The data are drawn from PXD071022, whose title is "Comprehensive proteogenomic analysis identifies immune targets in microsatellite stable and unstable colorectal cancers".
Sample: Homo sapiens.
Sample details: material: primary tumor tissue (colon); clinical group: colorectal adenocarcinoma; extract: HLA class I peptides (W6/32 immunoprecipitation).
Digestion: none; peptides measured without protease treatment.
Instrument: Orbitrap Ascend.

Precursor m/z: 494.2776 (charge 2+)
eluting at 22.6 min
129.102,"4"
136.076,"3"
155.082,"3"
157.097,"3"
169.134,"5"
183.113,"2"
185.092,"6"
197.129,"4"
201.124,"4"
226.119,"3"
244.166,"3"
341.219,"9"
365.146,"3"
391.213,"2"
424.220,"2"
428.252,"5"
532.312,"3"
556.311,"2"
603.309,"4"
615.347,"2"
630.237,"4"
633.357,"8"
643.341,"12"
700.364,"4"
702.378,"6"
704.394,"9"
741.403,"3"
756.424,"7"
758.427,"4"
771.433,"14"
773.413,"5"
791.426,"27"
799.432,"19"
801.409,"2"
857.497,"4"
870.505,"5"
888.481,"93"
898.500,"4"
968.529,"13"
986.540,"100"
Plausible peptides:
1. VPSATSKGAVA	fairly high
Mods: none | Molecular formula: C42H74N12O15 | Theoretical neutral mass: 986.5397 Da | Precursor mass error: +1.0 ppm | Explained intensity: 52% | Cleavages seen: 7 of 10 | Source protein: Aftiphilin (AFTPH, Q6ULP2) | Protein positions: 623-633 | Taxon: Homo sapiens | Measured neutral mass: 986.541 Da | Residues the ladder does not order: S6-A9
Matched peaks:
m/z 888.481: y10
m/z 791.426: y9
m/z 799.432: b9
m/z 771.433: a9
m/z 704.394: y8
m/z 633.357: y7
m/z 185.092: internal-PS
m/z 169.134: a2
m/z 870.505: a10
m/z 428.252: y5-NH3
m/z 773.413: y9-H2O
m/z 898.500: b10
m/z 197.129: b2
m/z 532.312: y6
m/z 157.097: internal-PS-CO
m/z 615.347: y7-H2O
m/z 391.213: b9-H2O²⁺
Probably co-isolated: ETLSQSPPK, charge 2, m/z 493.76; its peaks: y2 244.166, y3 341.219, y5 556.311, y6 643.341, y7 756.424